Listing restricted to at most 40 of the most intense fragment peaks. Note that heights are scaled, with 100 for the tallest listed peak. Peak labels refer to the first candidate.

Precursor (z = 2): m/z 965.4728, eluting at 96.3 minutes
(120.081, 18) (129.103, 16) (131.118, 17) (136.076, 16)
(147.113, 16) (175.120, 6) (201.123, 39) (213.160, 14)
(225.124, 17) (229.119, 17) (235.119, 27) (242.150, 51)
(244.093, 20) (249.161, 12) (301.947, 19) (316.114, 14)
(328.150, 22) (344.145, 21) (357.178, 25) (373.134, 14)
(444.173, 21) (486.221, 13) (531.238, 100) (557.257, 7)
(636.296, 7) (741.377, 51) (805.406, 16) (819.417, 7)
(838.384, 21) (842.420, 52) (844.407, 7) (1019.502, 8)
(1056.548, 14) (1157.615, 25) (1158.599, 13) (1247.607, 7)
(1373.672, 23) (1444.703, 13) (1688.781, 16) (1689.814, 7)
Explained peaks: {"y4": 531.238, "y6 +PL": 741.377, "y7 +T": 842.420, "y9 +TI": 1056.548, "y10 +T": 1157.615, "y12 +SE": 1373.672, "y13 +A": 1444.703, "y15 +DE": 1688.781, "b2 +IQ": 242.150, "b3 +D": 357.178, "b4 +E": 486.221, "b5 +A": 557.257, "b2-NH3": 225.124, "internal PH": 235.119, "internal QD": 244.093, "internal DEA": 316.114, "internal QDE": 373.134, "internal QDEA": 444.173, "immonium F": 120.081}
First choice: IQDEASETTITPLPHMF (99%)
Modified residues: none; Calculated mass: 1928.9190 Da; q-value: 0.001; Neutral mass: 1928.931 Da; Residues whose order the peaks leave open: I1-Q2, S6-E7, T9-I10, P12-L13, P14-F17

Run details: This one is from Arabidopsis thaliana. Sample conditions: strain: Columbia-0; genotype: wild type. Digest: trypsin. Measured on Q Exactive HF (HCD).